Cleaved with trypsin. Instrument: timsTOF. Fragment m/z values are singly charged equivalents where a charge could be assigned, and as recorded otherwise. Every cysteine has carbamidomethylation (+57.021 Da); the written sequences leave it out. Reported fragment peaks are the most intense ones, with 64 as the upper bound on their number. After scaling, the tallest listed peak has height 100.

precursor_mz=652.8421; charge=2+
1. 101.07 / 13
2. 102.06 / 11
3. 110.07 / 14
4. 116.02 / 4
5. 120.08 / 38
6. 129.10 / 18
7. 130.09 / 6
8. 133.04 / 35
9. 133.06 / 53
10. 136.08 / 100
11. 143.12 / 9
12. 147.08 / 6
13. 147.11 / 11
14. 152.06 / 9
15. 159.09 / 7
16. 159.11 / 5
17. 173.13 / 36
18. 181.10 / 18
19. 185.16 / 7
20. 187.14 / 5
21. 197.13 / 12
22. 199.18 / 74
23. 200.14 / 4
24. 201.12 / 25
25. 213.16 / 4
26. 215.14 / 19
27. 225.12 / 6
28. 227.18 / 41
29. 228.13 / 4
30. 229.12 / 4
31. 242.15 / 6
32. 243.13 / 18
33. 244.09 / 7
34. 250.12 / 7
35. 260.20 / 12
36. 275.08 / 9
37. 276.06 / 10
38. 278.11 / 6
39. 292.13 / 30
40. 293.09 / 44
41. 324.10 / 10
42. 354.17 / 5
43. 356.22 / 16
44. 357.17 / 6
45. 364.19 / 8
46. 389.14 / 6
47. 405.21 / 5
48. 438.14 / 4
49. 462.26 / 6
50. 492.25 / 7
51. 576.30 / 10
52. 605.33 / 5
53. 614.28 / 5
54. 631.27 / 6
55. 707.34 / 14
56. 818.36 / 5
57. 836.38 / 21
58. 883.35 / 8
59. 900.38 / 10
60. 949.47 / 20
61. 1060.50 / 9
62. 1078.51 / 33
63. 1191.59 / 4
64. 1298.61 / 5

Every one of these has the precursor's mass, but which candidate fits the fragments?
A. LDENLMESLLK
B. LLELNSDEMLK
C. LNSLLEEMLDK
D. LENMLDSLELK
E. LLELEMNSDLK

E.

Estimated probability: 99%
Fragment annotation: E immonium = 102.06, y1-H2O+ = 129.10, y1-NH3+ = 130.09, y1+ = 147.11, a2+ = 199.18, b2+ = 227.18, y2+ = 260.20, b3+ = 356.22, y4+ = 462.26, y5+ = 576.30, y6+ = 707.34, y7-H2O+ = 818.36, y7+ = 836.38, y8+ = 949.47, y9-H2O+ = 1060.50, y9+ = 1078.51, y10+ = 1191.59